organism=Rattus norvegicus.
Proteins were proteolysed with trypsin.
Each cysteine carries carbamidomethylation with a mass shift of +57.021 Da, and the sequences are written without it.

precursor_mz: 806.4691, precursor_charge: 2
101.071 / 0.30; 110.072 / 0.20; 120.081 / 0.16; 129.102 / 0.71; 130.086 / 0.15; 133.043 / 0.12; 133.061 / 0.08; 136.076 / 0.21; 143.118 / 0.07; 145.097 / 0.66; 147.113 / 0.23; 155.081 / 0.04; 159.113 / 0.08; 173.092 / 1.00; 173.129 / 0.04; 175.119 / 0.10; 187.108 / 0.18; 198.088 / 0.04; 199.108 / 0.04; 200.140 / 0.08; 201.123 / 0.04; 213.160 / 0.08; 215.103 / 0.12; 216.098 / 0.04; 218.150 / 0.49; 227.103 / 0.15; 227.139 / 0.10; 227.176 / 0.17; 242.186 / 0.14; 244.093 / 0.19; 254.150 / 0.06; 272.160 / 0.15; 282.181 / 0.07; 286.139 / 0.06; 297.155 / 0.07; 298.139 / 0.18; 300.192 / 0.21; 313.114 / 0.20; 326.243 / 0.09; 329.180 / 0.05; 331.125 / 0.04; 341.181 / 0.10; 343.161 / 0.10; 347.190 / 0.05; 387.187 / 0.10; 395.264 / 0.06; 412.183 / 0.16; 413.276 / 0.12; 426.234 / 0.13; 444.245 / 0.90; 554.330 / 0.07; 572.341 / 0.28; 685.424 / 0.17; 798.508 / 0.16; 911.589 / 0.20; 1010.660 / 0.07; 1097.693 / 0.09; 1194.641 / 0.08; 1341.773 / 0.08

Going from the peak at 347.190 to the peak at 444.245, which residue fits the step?
Taking the difference yields 97.055, in agreement with proline (P), residue mass 97.053.

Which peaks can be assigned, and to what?
y1 +K (147.11), y2 +A (218.15), y3 +E (347.19), y4 +P (444.25), y5 +K (572.34), y6 +L (685.42), y7 +L (798.51), y8 +L (911.59), y9 +V (1010.66), y10 +S (1097.69), b2 +TA (173.09), b3 +V (272.16), b4 +D (387.19), y1-H2O (129.10), y1-NH3 (130.09), y2-H2O (200.14), y2-NH3 (201.12), y3-H2O (329.18), y4-H2O (426.23), y5-H2O (554.33), b2-H2O (155.08), b3-H2O (254.15), a2 (145.10), SV-CO internal (159.11), SV internal (187.11), QS-H2O internal (198.09), PE-CO internal (199.11), VL internal (213.16), VD internal (215.10), QS internal (216.10), PE internal (227.10), LL internal (227.18), LK internal (242.19), DQ internal (244.09), SVL-H2O internal (282.18), AVD internal (286.14), PEA internal (298.14), SVL internal (300.19), DQS-H2O internal (313.11), VLL internal (326.24), DQS internal (331.13), VDQ internal (343.16), SVLL internal (413.28), Imm-Q (101.07)

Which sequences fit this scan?
TAVDQSVLLLKPEAK
Match confidence: 0.99

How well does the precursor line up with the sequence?
The theoretical m/z is 806.4694, which gives an error of -0.4 ppm.

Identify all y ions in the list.
y1, y2, y3, y4, y5, y6, y7, y8, y9 and y10.

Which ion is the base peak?
That peak, m/z 173.092, is b2: the first 2 residues (TA), charge 1+.